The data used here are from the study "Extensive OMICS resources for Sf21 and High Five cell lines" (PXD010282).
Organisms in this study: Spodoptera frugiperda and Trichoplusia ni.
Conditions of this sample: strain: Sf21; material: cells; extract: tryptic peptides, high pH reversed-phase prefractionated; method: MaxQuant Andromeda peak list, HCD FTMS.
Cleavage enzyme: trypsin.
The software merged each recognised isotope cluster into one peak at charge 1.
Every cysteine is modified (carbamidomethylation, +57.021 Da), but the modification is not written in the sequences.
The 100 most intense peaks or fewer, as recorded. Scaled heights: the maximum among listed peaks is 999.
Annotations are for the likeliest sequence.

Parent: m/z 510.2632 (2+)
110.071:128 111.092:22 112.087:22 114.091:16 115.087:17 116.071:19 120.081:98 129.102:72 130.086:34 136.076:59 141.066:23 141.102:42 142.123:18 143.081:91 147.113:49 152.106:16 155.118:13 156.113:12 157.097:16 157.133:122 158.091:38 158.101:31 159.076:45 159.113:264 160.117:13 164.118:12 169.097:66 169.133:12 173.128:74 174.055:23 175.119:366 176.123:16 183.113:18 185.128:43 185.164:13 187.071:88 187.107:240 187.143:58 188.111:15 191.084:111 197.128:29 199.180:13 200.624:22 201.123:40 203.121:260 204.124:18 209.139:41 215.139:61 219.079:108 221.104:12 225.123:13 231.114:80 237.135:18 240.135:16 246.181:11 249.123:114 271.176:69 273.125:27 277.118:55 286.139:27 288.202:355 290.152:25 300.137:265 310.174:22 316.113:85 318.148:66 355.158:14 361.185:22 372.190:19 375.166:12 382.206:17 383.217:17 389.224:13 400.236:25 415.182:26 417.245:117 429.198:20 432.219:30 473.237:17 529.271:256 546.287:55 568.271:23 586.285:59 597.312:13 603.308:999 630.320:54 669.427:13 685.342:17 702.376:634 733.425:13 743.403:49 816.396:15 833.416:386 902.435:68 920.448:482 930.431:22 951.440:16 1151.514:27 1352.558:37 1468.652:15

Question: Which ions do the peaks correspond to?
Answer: y1 +R 175.119 | y2 +I 288.202 | y3 +E 417.245 | y4 +E 546.287 | y5 +G 603.308 | y6 +V 702.376 | y7 +M 833.416 | y8 +S 920.448 | b2 +VS 187.107 | b3 +M 318.148 | y1-NH3 158.091 | y2-NH3 271.176 | y5-NH3 586.285 | y7-NH3 816.396 | y8-H2O 902.435 | b2-H2O 169.097 | b3-H2O 300.137 | a2 159.113 | a3 290.152 | int VG-CO 129.102 | int VG 157.097 | int GE-CO 159.076 | int GE 187.071 | int SM-CO 191.084 | int MV-CO 203.121 | int SM 219.079 | int MV 231.114 | int VGE 286.139 | int GEE 316.113 | int SMVG 375.166 | int VGEE 415.182 | int GEEI 429.198 | imm(R-NH3) 112.087 | a2 iso1 160.117 | y1 iso1 176.123 | b2 iso1 188.111 | int MV-CO iso1 204.124

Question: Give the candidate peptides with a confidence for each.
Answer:
* VSMVGEEIR (firm, 99%)

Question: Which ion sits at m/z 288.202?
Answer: The peak at m/z 288.202 is y2: the last 2 residues (IR), charge 1+.

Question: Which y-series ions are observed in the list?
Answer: y1, y2, y3, y4, y5, y6, y7 and y8.

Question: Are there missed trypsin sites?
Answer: The peptide contains none.

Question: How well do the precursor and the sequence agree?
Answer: Theory gives m/z 510.2631; the error is then +0.1 ppm.